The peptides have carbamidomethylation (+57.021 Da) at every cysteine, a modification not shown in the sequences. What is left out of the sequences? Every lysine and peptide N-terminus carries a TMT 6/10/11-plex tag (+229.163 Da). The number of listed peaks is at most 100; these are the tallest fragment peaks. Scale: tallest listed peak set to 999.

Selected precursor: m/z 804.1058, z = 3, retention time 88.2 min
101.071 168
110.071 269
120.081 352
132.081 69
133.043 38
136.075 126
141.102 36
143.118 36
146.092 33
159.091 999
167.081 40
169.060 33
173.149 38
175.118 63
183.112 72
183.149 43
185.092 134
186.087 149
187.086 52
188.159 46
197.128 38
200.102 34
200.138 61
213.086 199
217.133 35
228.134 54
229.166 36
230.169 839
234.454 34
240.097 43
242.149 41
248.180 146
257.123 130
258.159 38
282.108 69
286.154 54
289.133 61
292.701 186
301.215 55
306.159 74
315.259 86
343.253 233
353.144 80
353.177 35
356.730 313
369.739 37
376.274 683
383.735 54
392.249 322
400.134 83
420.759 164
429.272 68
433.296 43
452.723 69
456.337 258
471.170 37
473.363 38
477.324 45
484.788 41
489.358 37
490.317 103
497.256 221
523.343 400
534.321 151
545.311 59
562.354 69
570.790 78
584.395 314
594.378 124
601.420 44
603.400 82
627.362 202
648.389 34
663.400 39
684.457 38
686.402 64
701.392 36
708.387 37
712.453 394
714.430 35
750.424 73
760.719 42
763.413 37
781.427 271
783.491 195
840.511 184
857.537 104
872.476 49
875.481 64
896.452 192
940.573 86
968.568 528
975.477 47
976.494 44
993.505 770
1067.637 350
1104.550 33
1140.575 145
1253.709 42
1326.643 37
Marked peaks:
ion	m/z
Q immonium	101.071
F immonium	120.081
Y immonium	136.075
W immonium	159.091
internal-PD-CO	185.092
internal-GQ	186.087
internal-QA	200.102
internal-QV-CO	200.138
internal-PD	213.086
internal-QV	228.134
whole tag	230.169
internal-IQ	242.149
internal-QQ	257.123
internal-VW-CO	258.159
internal-VW	286.154
a1	315.259
b1	343.253
b2	456.337
y2	477.324
y7-NH3(2+)	497.256
y8-NH3(2+)	570.790
b3	584.395
a4	684.457
b4	712.453
y5-NH3	781.427
b5	783.491
b6	840.511
y6-NH3	896.452
a7	940.573
b7	968.568
y7-NH3	993.505
b8	1067.637
y8-NH3	1140.575
b9	1253.709
y9-NH3	1326.643
Ranked matches: {"IIQQAGQVWFPDSAYKT": "99%"}
PTMs: only the fixed ones
Intensity explained: 58%
Cleavages seen: 10 of 16
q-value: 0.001
Species: Mus musculus
Precursor neutral mass: 2409.296 Da
Cleavage: one end was not made by the enzyme
Order not fixed by the main ion series: F10-Y15, K16-T17

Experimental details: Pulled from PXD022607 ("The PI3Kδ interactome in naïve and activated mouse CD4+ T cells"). The sample material stems from Mus musculus. The sample: material: CD4+ T cell blasts; extract: streptavidin affinity purification; mixed: p110δ-AviTag vs control pull-down, unstimulated vs TCR-stimulated. Peptides were produced with trypsin as the protease. For these measurements the instrument was Q Exactive Plus and fragmentation was done by HCD.